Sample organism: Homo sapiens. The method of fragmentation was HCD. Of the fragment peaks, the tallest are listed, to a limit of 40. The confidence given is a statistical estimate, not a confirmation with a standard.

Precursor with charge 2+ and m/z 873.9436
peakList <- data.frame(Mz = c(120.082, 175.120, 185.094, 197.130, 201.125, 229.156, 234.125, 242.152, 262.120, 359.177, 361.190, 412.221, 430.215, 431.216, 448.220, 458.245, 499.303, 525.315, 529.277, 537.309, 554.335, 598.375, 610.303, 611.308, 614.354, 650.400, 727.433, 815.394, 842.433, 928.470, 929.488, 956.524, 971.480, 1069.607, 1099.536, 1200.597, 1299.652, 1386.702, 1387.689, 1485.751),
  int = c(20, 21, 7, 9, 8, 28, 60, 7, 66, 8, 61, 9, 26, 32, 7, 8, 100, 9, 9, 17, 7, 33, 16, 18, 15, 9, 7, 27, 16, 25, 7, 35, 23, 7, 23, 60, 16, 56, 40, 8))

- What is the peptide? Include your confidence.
  1. NFVSVTQEEDVPQVR - very high, 99%

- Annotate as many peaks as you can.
  120.082: F immonium
175.120: y1
197.130: internal VP
201.125: internal VT
234.125: a2
262.120: b2
361.190: b3
430.215: b4-H2O
448.220: b4
499.303: y4
529.277: b5-H2O
598.375: y5
842.433: y7
971.480: y8
1099.536: y9
1200.597: y10
1299.652: y11
1386.702: y12
1485.751: y13

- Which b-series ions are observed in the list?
  b2, b3 and b4.

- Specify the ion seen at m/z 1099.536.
  Ion y9 is the peak at m/z 1099.536: the last 9 residues (QEEDVPQVR), charge 1+.